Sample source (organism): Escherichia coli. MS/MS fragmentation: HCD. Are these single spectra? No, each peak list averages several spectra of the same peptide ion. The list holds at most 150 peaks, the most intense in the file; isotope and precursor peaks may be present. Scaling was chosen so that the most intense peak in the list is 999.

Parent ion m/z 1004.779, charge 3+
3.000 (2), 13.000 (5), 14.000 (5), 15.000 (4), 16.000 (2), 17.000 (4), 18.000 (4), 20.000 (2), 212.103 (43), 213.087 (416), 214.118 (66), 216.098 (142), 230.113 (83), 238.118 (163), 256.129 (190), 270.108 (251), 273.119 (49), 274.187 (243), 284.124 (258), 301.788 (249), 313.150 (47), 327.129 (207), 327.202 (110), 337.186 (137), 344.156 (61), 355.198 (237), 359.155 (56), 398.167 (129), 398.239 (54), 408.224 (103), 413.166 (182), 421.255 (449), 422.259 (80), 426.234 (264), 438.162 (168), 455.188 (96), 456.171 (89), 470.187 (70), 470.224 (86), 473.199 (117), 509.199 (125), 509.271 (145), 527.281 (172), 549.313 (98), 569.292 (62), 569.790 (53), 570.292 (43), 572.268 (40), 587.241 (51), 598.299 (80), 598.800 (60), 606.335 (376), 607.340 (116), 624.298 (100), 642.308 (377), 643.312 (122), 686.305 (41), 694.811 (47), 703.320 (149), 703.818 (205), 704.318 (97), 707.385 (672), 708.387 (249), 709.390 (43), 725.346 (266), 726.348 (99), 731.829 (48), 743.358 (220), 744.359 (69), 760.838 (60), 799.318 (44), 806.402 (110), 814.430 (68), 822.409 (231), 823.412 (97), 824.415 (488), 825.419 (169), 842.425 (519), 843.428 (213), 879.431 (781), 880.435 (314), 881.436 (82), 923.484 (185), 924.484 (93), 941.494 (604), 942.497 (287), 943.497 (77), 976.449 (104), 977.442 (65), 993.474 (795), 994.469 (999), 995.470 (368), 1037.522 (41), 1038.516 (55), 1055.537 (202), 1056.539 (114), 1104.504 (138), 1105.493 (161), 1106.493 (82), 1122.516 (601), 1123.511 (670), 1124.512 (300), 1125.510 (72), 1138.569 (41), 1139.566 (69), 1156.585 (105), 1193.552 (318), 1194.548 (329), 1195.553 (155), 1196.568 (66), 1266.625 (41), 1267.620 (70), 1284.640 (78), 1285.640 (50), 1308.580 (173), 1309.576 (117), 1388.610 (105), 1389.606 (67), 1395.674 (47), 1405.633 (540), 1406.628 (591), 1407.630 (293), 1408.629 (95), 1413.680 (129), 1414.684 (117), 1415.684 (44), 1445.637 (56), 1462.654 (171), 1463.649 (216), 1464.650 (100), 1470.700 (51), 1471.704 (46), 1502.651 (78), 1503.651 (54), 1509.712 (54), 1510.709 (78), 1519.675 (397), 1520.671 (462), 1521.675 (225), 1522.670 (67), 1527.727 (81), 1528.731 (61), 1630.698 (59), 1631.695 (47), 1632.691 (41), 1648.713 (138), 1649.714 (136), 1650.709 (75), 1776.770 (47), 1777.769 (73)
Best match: PGTVATDTVVNT[+79.9663]GAEGGPDAENGDTGQFVR, near certain
Modified residues: phosphorylation on T12
Molecular formula: C121H191N36O52P
Matched intensity: 82%
Protein: Antigen 43 (flu, P39180)
Residues the ladder does not order: P1-T3, G13-A14, V29-R30
Peak assignments: 274.187 [y2], 421.255 [y3], 549.313 [y4], 606.335 [y5], 707.385 [y6], 822.409 [y7], 879.431 [y8], 993.474 [y9], 1122.516 [y10], 1193.552 [y11], 1308.580 [y12], 1405.633 [y13], 703.320 [y13^2], 1462.654 [y14], 731.829 [y14^2], 1519.675 [y15], 1648.713 [y16], 1776.770 [y18], 256.129 [b3], 355.198 [b4], 426.234 [b5], 527.281 [b6], 642.308 [b7], 743.358 [b8], 842.425 [b9], 941.494 [b10], 1055.537 [b11], 976.449 [y9-NH3], 1104.504 [y10-H2O], 1105.493 [y10-NH3], 1388.610 [y13-NH3], 694.811 [y13-NH3^2], 1445.637 [y14-NH3], 1502.651 [y15-NH3], 1630.698 [y16-H2O], 238.118 [b3-H2O], 337.186 [b4-H2O], 408.224 [b5-H2O], 509.271 [b6-H2O], 624.298 [b7-H2O], 725.346 [b8-H2O], 824.415 [b9-H2O], 923.484 [b10-H2O], 1037.522 [b11-H2O], 1038.516 [b11-NH3], 1138.569 [b12-H3PO4], 1266.625 [b14-H3PO4], 1395.674 [b15-H3PO4], 1509.712 [b17-H3PO4], 327.202 [a4], 398.239 [a5], 814.430 [a9], 212.103 [internal GGP], 213.087 [internal PD], 214.118 [internal VN], 270.108 [internal GPD], 284.124 [internal PDA], 327.129 [internal GGPD], 413.166 [internal PDAE], 422.259 [y3 13C], 607.340 [y5 13C], 643.312 [b7 13C], 703.818 [y13^2 13C], 704.318 [y13^2 13C2], 708.387 [y6 13C], 709.390 [y6 13C2], 726.348 [b8-H2O 13C], 744.359 [b8 13C], 823.412 [y7 13C], 825.419 [b9-H2O 13C], 843.428 [b9 13C], 880.435 [y8 13C], 881.436 [y8 13C2], 924.484 [b10-H2O 13C], 942.497 [b10 13C], 943.497 [b10 13C2], 977.442 [y9-NH3 13C], 1056.539 [b11 13C], 1106.493 [y10-NH3 13C], 1123.511 [y10 13C], 1124.512 [y10 13C2], 1125.510 [y10 13C3], 1194.548 [y11 13C], 1195.553 [y11 13C2], 1196.568 [y11 13C3], 1309.576 [y12 13C], 1389.606 [y13-NH3 13C], 1406.628 [y13 13C], 1407.630 [y13 13C2], 1408.629 [y13 13C3], 1463.649 [y14 13C], 1464.650 [y14 13C2], 1503.651 [y15-NH3 13C], 1510.709 [b17-H3PO4 13C], 1520.671 [y15 13C], 1521.675 [y15 13C2], 1522.670 [y15 13C3], 1631.695 [y16-H2O 13C], 1632.691 [y16-H2O 13C2], 1649.714 [y16 13C], 1650.709 [y16 13C2], 1777.769 [y18 13C]